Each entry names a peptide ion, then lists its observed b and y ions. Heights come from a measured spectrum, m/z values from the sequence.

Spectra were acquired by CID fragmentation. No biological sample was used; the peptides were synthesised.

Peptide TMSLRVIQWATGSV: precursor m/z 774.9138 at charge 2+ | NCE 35
262.14/2 = y3,
320.13/1 = b3,
363.19/13 = y4,
401.24/2 = b7^2,
434.22/16 = y5,
465.27/1 = b8^2,
558.31/10 = b9^2,
558.81/10 = y10^2,
589.31/10 = b5,
593.82/11 = b10^2,
615.35/7 = y11^2,
620.30/43 = y6,
644.35/32 = b11^2,
658.87/51 = y12^2,
672.86/26 = b12^2,
688.38/14 = b6,
716.37/100 = b13^2,
724.39/6 = y13^2,
748.36/37 = y7,
801.47/48 = b7,
861.45/6 = y8,
929.52/61 = b8,
960.51/2 = y9,
1115.60/52 = b9,
1116.62/27 = y10,
1186.64/49 = b10,
1229.70/1 = y11,
1287.69/13 = b11,
1316.73/2 = y12,
1344.71/5 = b12

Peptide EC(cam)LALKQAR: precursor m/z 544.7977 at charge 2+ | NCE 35
175.12/16 = y1,
246.16/14 = y2,
290.08/16 = b2,
308.20/4 = y5^2,
343.72/10 = y6^2,
358.19/6 = b6^2,
374.21/45 = y3,
400.26/31 = y7^2,
403.16/14 = b3,
422.22/4 = b7^2,
457.74/24 = b8^2,
474.20/22 = b4,
480.28/82 = y8^2,
502.31/100 = y4,
587.29/16 = b5,
615.39/71 = y5,
686.43/75 = y6,
715.38/8 = b6,
799.51/35 = y7,
843.44/10 = b7,
914.48/16 = b8,
959.55/12 = y8

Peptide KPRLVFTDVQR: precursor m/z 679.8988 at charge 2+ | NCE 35
226.15/2 = b2,
303.18/2 = y2,
382.26/4 = b3,
402.25/86 = y3,
479.28/6 = b8^2,
489.27/1 = y8^2,
495.34/2 = b4,
517.27/3 = y4,
528.81/2 = b9^2,
567.32/34 = y9^2,
592.84/6 = b10^2,
594.41/4 = b5,
615.85/15 = y10^2,
618.32/3 = y5,
741.48/2 = b6,
765.39/5 = y6,
842.52/1 = b7,
864.46/7 = y7,
957.55/100 = b8,
977.54/20 = y8,
1056.62/7 = b9,
1184.68/14 = b10

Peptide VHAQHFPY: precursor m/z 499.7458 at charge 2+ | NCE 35
182.08/3 = y1,
237.13/27 = b2,
279.13/95 = y2,
308.17/5 = b3,
360.68/9 = b6^2,
409.21/23 = b7^2,
426.20/18 = y3,
436.23/4 = b4,
450.21/30 = y7^2,
563.26/4 = y4,
573.29/16 = b5,
691.32/4 = y5,
720.36/100 = b6,
762.36/36 = y6,
817.41/1 = b7

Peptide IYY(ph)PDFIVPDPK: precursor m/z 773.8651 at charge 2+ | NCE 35
244.17/24 = y2,
277.15/11 = b2,
359.19/3 = y3,
408.24/2 = y7^2,
456.25/44 = y4,
514.28/3 = y9^2,
520.18/93 = b3,
555.31/24 = y5,
617.24/4 = b4,
635.79/20 = y10^2,
668.40/11 = y6,
717.32/39 = y11^2,
732.26/13 = b5,
815.47/11 = y7,
879.33/6 = b6,
930.49/4 = y8,
992.42/21 = b7,
1027.55/100 = y9,
1091.48/57 = b8,
1188.54/2 = b9,
1270.58/27 = y10,
1303.56/47 = b10,
1400.62/2 = b11

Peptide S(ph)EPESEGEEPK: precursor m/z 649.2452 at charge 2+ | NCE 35
244.17/12 = y2,
297.05/8 = b2,
373.21/11 = y3,
388.18/4 = y7^2,
501.22/100 = y9^2,
502.25/55 = y4,
523.14/7 = b4,
559.27/35 = y5,
565.75/2 = y10^2,
610.18/12 = b5,
688.31/9 = y6,
739.22/3 = b6,
775.35/17 = y7,
904.39/6 = y8,
925.28/5 = b8,
1001.44/43 = y9,
1054.32/7 = b9,
1151.38/1 = b10

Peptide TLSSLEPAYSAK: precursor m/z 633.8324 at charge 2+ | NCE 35
215.14/16 = b2,
302.17/5 = b3,
305.18/10 = y3,
389.20/4 = b4,
439.73/3 = y8^2,
468.25/7 = y4,
483.25/3 = y9^2,
502.29/19 = b5,
526.77/28 = y10^2,
539.28/3 = y5,
583.31/4 = y11^2,
636.34/3 = y6,
728.38/2 = b7,
765.38/85 = y7,
799.42/5 = b8,
878.46/21 = y8,
962.48/9 = b9,
965.49/22 = y9,
1049.52/2 = b10,
1052.53/100 = y10,
1120.55/4 = b11